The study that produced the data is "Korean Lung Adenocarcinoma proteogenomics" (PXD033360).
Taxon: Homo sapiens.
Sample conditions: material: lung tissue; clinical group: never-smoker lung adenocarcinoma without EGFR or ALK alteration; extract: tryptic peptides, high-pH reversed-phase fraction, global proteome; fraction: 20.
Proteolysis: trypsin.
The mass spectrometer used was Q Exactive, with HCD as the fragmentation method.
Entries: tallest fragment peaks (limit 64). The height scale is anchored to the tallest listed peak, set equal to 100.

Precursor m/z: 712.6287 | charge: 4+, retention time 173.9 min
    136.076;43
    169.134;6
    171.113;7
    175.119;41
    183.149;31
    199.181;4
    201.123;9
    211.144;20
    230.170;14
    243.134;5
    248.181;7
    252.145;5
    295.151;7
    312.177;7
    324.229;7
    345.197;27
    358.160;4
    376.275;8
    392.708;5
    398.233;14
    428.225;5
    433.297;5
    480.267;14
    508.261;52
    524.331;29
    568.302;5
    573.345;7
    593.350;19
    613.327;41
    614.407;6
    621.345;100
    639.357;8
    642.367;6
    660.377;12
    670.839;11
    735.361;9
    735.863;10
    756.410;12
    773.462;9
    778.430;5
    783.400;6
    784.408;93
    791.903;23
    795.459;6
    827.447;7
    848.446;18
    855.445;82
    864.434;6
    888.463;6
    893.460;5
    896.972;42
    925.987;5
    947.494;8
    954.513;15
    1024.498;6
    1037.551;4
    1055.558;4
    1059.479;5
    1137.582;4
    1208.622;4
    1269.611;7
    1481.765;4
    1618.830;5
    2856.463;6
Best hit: (+229.16)-DYIYAVTPLLEDALMDRDLVHR
How sure: very high, 99%
Modified residues: a TMT 6/10/11-plex tag on the N-terminus | Elemental formula: C125[13C]4H204N31[15N]O38S | Monoisotopic mass: 2846.4840 Da | Mass error: +0.6 ppm | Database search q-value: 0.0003 | Species: Homo sapiens | Order not fixed by the main ion series: A13-D16, L19-V20
Interpreted peaks:
621.345	b3
784.408	b4
855.445	b5
508.261	b2
136.076	imm. Y
896.972	y15++
613.327	y10++
175.119	y1
183.149	PL-CO internal
524.331	y4
345.197	b1
791.903	y13++
211.144	PL internal
593.350	a3
848.446	y14++
954.513	b6
230.170	whole tag
480.267	a2
398.233	y6++
756.410	a4
670.839	y11++
735.863	y12++ isotope
735.361	y12++
201.123	VT internal
947.494	y16++
639.357	y5
295.151	y2-NH3
312.177	y2
171.113	AV internal
827.447	a5
324.229	PLL internal
795.459	y6
888.463	y15-NH3++
1024.498	y8-NH3
778.430	y6-NH3
893.460	y7-NH3
243.134	LE internal
358.160	LED internal
1055.558	b7
1208.622	y10-NH3
1037.551	b7-H2O
1137.582	y9-NH3